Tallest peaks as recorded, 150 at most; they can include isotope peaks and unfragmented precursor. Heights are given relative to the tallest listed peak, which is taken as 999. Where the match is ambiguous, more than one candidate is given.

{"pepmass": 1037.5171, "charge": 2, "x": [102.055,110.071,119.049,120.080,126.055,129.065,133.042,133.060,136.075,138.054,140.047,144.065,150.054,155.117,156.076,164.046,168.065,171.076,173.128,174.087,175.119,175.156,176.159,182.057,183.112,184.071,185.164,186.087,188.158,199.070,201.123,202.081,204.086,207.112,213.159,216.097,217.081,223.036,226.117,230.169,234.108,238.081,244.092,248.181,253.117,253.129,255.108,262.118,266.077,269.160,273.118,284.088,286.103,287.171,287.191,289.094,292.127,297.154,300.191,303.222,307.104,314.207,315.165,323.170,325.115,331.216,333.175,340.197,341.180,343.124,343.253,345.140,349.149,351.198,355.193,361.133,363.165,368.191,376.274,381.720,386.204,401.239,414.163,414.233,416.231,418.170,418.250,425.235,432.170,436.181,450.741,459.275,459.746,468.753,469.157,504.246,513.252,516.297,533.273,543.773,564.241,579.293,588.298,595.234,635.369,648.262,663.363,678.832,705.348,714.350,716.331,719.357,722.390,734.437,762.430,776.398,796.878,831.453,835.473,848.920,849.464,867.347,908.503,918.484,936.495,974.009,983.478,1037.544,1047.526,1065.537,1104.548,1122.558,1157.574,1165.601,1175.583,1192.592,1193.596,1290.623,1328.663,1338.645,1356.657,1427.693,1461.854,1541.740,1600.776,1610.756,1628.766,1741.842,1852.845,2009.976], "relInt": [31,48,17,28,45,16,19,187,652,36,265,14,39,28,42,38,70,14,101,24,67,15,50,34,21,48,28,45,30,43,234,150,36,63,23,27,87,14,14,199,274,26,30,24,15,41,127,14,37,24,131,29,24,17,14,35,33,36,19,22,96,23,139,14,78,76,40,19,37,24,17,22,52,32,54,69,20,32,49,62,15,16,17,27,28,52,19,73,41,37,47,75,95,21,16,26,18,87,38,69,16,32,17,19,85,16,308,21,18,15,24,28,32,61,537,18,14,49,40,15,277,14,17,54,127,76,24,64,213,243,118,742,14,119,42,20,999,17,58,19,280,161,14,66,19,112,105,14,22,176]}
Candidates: {"(+229.16)-TQGFVSSEGAYANSLVTN": "very strong, 99%"}
Precursor error: -1.0 ppm
Intensity explained: 72%
Protein: Agmatine deiminase (NEMVEDRAFT_v1g201408, A7RSD4)
Protein positions: 248-265
Species: Nematostella vectensis
Neutral mass: 2073.020 Da
Order taken from the database: none
Assigned peaks: y1 133.060, y2 234.108, y3 333.175, b1 331.216, b2 459.275, b3 516.297, b4 663.363, b5 762.430, b6 849.464, b7 936.495, b8 1065.537, b9 1122.558, b10 1193.596, b11 1356.657, b12 1427.693, b13 1541.740, b14 1628.766, b15 1741.842, y2-H2O 216.097, y2-NH3 217.081, y3-H2O 315.165, b6-H2O 831.453, b7-H2O 918.484, b8-H2O 1047.526, b9-H2O 1104.548, b10-H2O 1175.583, b11-H2O 1338.645, b14-H2O 1610.756, a1 303.222, a4 635.369, a5 734.437, a7 908.503, a8 1037.544, a10 1165.601, a11 1328.663, a14 1600.776, internal GA 129.065, internal SL-CO 173.128, internal NS-CO 174.087, internal SL-H2O 183.112, internal NS-H2O 184.071, internal LV-CO 185.164, internal QG 186.087, internal SL 201.123, internal NS 202.081, internal LV 213.159, internal ANS-H2O 255.108, internal ANS 273.118, internal GAY 292.127, internal SLV 300.191, internal LVT 314.207, internal SEGA 345.140, internal YAN 349.149, internal SSEG 361.133, internal GAYA 363.165, internal ANSL 386.204, internal SLVT 401.239, internal NSLV 414.233, internal YANS 436.181, imm. E 102.055, imm. F 120.080, imm. Y 136.075, whole tag 230.169

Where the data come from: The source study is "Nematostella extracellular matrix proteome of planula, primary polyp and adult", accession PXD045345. The sample material stems from Nematostella vectensis. The sample: material: decellularized mesoglea (extracellular matrix). The sample was digested using trypsin. The spectra were recorded on Q Exactive.